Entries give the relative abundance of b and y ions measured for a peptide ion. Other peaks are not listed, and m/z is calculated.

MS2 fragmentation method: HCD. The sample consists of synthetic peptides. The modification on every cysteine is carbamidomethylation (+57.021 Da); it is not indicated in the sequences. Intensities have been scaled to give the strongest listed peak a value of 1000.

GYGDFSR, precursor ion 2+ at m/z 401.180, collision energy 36
175.119 433 (y1)
221.092 125 (b2)
262.151 145 (y2)
278.114 17 (b3)
409.219 1000 (y3)
524.246 124 (y4)
581.268 901 (y5)
744.331 2 (y6)

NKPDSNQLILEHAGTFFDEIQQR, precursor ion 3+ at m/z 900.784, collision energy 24
175.119 26 (y1)
243.145 301 (b2)
303.178 13 (y2)
340.198 7 (b3)
431.236 23 (y3)
449.225 8 (b8 2+)
455.225 29 (b4)
505.767 10 (b9 2+)
544.320 22 (y4)
562.309 4 (b10 2+)
626.830 5 (b11 2+)
656.300 10 (b6)
656.320 10 (y11 2+)
673.363 71 (y5)
695.360 72 (b12 2+)
724.849 63 (y12 2+)
730.878 103 (b13 2+)
759.389 29 (b14 2+)
784.358 7 (b7)
788.390 33 (y6)
789.371 22 (y13 2+)
809.913 28 (b15 2+)
845.913 43 (y14 2+)
883.447 37 (b16 2+)
897.442 14 (b8)
902.455 24 (y15 2+)
935.458 48 (y7)
956.981 12 (b17 2+)
958.997 14 (y16 2+)
1010.527 32 (b9)
1014.495 34 (b18 2+)
1023.026 12 (y17 2+)
1079.016 17 (b19 2+)
1080.048 15 (y18 2+)
1082.526 36 (y8)
1123.564 49 (y19 2+)
1135.558 12 (b20 2+)
1181.077 28 (y20 2+)
1183.574 19 (y9)
1199.587 10 (b21 2+)
1229.604 1000 (y21 2+)
1240.596 103 (y10)
1252.653 29 (b11)
1263.617 5 (b22 2+)
1311.633 57 (y11)
1448.692 26 (y12)
1577.734 11 (y13)
1690.818 16 (y14)

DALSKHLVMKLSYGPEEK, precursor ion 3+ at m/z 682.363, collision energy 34
147.113 954 (y1)
187.071 563 (b2)
258.145 474 (b5 2+)
276.155 421 (y2)
300.155 246 (b3)
383.216 119 (b7 2+)
387.187 182 (b4)
432.751 61 (b8 2+)
502.251 426 (y4)
559.272 615 (y5)
618.860 108 (b11 2+)
652.341 169 (b6)
662.376 107 (b12 2+)
697.373 121 (y12 2+)
722.336 489 (y6)
765.425 393 (b7)
765.903 254 (y13 2+)
772.419 94 (b14 2+)
809.368 1000 (y7)
864.494 271 (b8)
873.466 271 (y15 2+)
922.452 746 (y8)
995.534 190 (b9)
1050.547 168 (y9)
1181.587 253 (y10)
1280.656 169 (y11)

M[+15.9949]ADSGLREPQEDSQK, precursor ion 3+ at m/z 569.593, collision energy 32
147.113 154 (y1)
219.080 214 (b2)
239.119 33 (y4 2+)
275.171 35 (y2)
334.107 68 (b3)
362.203 248 (y3)
416.196 64 (y7 2+)
421.139 9 (b4)
438.698 14 (b8 2+)
477.230 85 (y4)
487.224 9 (b9 2+)
551.253 12 (b10 2+)
558.768 111 (y9 2+)
606.273 121 (y5)
615.310 110 (y10 2+)
643.820 335 (y11 2+)
687.336 778 (y12 2+)
734.332 47 (y6)
744.850 1000 (y13 2+)
780.368 479 (y14 2+)
831.384 130 (y7)
876.388 25 (b8)
960.427 25 (y8)

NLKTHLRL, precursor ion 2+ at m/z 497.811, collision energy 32
132.102 511 (y1)
228.134 179 (b2)
384.248 362 (y6 2+)
440.790 119 (y7 2+)
538.346 350 (y4)
639.394 1000 (y5)
767.489 691 (y6)

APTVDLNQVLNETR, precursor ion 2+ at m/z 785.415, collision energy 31
169.097 616 (b2)
175.119 657 (y1)
270.145 656 (b3)
276.167 426 (y2)
369.213 109 (b4)
405.209 165 (y3)
484.240 295 (b5)
519.252 422 (y4)
597.324 135 (b6)
632.336 619 (y5)
731.405 421 (y6)
749.897 231 (y13 2+)
839.426 104 (b8)
859.463 504 (y7)
973.506 822 (y8)
1086.590 462 (y9)
1201.617 1000 (y10)
1300.686 361 (y11)
1401.733 363 (y12)